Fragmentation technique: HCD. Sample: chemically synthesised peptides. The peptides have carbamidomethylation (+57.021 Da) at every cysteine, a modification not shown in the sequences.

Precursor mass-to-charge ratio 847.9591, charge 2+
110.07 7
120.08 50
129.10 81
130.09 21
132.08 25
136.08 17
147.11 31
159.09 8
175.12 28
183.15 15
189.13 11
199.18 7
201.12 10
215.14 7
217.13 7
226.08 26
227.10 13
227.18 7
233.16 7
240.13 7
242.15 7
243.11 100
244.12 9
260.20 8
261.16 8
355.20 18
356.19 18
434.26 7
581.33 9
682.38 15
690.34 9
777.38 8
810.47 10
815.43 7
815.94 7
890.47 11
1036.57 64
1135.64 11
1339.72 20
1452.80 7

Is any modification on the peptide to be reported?
No.

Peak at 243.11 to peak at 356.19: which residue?
The residue mass of leucine or isoleucine (L/I) is 113.08, which matches the gap of 113.08.

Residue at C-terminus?
K (lysine).

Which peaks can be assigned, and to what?
| m/z | ion |
|---|---|
| 147.11 | y1 |
| 260.20 | y2 |
| 434.26 | y4 |
| 581.33 | y5 |
| 682.38 | y6 |
| 810.47 | y7 |
| 1036.57 | y9 |
| 1135.64 | y10 |
| 1339.72 | y12 |
| 1452.80 | y13 |
| 243.11 | b2 |
| 356.19 | b3 |
| 129.10 | y1-H2O |
| 130.09 | y1-NH3 |
| 226.08 | b2-NH3 |
| 201.12 | internal SL |
| 227.10 | internal PE |
| 242.15 | internal QI |
| 355.20 | internal PEK |
| 690.34 | internal PEKTFS |
| 120.08 | imm. F |

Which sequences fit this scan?
NQIGFVPEKTFSSLK (almost certain)

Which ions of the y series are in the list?
y1, y2, y4, y5, y6, y7, y9, y10, y12 and y13.

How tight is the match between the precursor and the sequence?
Expected m/z 847.9592; deviation -0.2 ppm.